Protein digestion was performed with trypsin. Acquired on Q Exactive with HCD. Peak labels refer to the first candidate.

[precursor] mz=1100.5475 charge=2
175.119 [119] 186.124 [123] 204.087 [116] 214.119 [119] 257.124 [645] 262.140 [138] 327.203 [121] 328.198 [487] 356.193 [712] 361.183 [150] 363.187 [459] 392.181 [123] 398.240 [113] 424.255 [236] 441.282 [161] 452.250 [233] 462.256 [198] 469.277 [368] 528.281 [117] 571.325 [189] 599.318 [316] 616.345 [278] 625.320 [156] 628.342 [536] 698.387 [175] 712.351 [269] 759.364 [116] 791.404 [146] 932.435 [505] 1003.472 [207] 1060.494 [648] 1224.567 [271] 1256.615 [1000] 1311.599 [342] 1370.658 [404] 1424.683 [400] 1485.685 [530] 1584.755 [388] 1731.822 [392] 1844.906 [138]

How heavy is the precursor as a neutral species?
2199.080 Da, the result of (m/z minus 1.00728) times 2.

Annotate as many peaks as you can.
y12	1256.615
b4	356.193
y10	1060.494
b3	257.124
y14	1485.685
y8	932.435
a4	328.198
y3	363.187
y13	1370.658
y16	1731.822
y15	1584.755
b5	469.277
b6-NH3	599.318
b6	616.345
y6	712.351
b5-NH3	452.250
y9	1003.472
y4	462.256
b7-NH3	698.387
a5	441.282
y5	625.320
y17	1844.906
y2	262.140
internal NV-CO	186.124
internal NVL	327.203
internal NV	214.119
internal ANVL	398.240

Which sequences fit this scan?
AANVLFVDNPVGAGYSYVTDK (99%)

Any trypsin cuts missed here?
There are none.

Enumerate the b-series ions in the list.
b3, b4, b5 and b6.